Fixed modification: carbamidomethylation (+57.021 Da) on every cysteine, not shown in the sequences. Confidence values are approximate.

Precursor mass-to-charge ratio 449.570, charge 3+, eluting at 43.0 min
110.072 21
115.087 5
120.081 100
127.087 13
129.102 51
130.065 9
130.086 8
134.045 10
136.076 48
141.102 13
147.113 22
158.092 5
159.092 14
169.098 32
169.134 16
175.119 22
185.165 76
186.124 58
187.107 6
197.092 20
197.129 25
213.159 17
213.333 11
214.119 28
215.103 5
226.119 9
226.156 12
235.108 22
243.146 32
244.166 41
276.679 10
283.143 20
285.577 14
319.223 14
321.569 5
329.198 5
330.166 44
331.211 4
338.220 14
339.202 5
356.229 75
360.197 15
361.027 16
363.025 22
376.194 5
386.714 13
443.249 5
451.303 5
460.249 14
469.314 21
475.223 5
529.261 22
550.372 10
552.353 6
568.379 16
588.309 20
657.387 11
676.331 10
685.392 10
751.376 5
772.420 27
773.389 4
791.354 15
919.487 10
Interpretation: VNVDFN(deam)GKEVPK (very high, 99%)
PTMs: deamidation on N6; Matched intensity: 34%; Bond coverage: 6 of 11; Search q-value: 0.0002; Protein match: Uncharacterized protein (DPMN_118122, A0A9D4JN80); Position in protein: 2269-2280; Protein's organism: Dreissena polymorpha
Interpreted peaks: 120.081 -> immonium F | 129.102 -> y1-H2O | 130.086 -> y1-NH3 | 147.113 -> y1 | 186.124 -> a2 | 197.092 -> b2-NH3 | 214.119 -> b2 | 226.156 -> y2-H2O | 244.166 -> y2 | 329.198 -> y6 2+ | 386.714 -> y7 2+ | 460.249 -> y8 2+ | 657.387 -> y6 | 772.420 -> y7 | 919.487 -> y8

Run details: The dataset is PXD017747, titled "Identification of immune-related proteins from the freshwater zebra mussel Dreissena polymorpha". The sample comes from Dreissena polymorpha. The enzyme used for digestion was trypsin. Instrument for these spectra: Q Exactive HF.